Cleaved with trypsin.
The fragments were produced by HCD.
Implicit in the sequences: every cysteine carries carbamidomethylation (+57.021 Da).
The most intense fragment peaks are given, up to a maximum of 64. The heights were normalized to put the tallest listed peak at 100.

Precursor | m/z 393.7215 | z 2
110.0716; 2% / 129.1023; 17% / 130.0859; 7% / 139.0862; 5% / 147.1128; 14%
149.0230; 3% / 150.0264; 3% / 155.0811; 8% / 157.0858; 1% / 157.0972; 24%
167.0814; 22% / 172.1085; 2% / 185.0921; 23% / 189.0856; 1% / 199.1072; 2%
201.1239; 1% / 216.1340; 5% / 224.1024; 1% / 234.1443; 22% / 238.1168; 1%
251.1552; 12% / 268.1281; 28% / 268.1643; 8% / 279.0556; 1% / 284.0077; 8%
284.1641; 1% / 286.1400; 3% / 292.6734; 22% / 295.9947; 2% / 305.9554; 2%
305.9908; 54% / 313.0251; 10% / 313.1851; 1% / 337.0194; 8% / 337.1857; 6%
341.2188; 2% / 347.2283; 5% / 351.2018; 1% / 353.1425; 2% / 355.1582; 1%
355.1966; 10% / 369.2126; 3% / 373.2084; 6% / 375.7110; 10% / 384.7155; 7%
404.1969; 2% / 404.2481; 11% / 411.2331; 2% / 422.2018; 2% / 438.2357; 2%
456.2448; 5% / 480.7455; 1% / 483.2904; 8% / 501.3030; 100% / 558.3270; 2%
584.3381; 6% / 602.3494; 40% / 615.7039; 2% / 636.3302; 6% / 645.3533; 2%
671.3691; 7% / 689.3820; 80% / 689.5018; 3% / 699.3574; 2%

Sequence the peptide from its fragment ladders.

The precursor m/z of 393.7215 at charge 2+ translates to a neutral mass of 785.428 Da.

y series (read from the C-terminus; start 19.018, water plus a proton):
y1 147.1128: +128.0950 = K
y2 234.1443: +87.0315 = S
y3 347.2283: +113.0840 = L/I
y4 404.2481: +57.0198 = G
y5 501.3030: +97.0549 = P
y6 602.3494: +101.0464 = T
y7 689.3820: +87.0326 = S
What remains between the final y ion and the whole peptide (MH+)? 97.05 = P

b-ion series, N-terminus onward, starting at 1.007 (a proton):
b2 185.0921: +184.0848 = a mass that would fit P + S
b3 286.1400: +101.0479 = T

Calculated mass 785.428 Da; matched peptide PSTPGLSK. Telling L from I takes more than these masses.

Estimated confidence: 99%
Interpreted peaks: 147.1128 y1+; 234.1443 y2+; 347.2283 y3+; 404.2481 y4+; 501.3030 y5+; 251.1552 y5++; 602.3494 y6+; 689.3820 y7+; 185.0921 b2+; 286.1400 b3+; 129.1023 y1-H2O+; 130.0859 y1-NH3+; 216.1340 y2-H2O+; 483.2904 y5-H2O+; 584.3381 y6-H2O+; 292.6734 y6-H2O++; 671.3691 y7-H2O+; 167.0814 b2-H2O+; 268.1281 b3-H2O+; 422.2018 b5-H2O+; 157.0972 a2+; 384.7155 precursor-H2O++; 155.0811 PG internal; 189.0856 ST internal; 199.1072 TP internal; 201.1239 LS internal; 268.1643 PGL internal; 355.1966 PGLS internal; 369.2126 TPGL internal